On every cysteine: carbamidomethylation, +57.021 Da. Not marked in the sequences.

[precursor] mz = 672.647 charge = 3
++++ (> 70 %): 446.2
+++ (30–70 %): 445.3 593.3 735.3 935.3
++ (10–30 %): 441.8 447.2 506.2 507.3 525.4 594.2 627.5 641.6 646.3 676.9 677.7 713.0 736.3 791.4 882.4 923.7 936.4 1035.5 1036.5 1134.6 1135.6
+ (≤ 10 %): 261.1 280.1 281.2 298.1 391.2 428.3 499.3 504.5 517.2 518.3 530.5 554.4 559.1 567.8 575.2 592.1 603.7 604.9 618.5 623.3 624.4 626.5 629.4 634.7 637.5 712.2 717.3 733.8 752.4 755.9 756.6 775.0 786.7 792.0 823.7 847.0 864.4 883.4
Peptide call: VAEVMKDDFVFAASDDKE, 0.99
Modified residues: none
Molecular formula: C88H134N20O32S
Bonds covered: 9 of 17
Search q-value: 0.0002
Protein: Putative protein disulfide-isomerase C1F5.02 (SPAC1F5.02, Q10057)
Taxon: Schizosaccharomyces pombe
Neutral mass: 2014.919 Da
Order not fixed by the main ion series: V1-A2, E3-F9, D16-K17
Peak identities:
391.2  y3 +DKE
506.2  y4 +D
593.3  y5 +S
735.3  y7 +AA
882.4  y8 +F
441.8  y8++
923.7  y16++
1035.5  b9
1134.6  b10 +V
567.8  b10++
641.6  b11++ +F
676.9  b12++ +A
712.2  b13++ +A
755.9  b14++ +S
935.3  b17++ +DDK
575.2  y5-H2O
646.3  y6-H2O
717.3  y7-H2O
864.4  y8-H2O
594.2  y5 isotope
736.3  y7 isotope
883.4  y8 isotope
1036.5  b9 isotope
1135.6  b10 isotope

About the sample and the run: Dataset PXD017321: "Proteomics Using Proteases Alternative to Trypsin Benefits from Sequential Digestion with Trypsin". Taxon: Schizosaccharomyces pombe OY26. Conditions of this sample: strain: oy26; material: whole cell lysate; extract: in-gel digest with GluC. Enzymatic digestion was performed using Glu-C. Fragmentation: CID; instrument: LTQ Orbitrap Elite. Expect fragment mass errors of up to 0.5 m/z.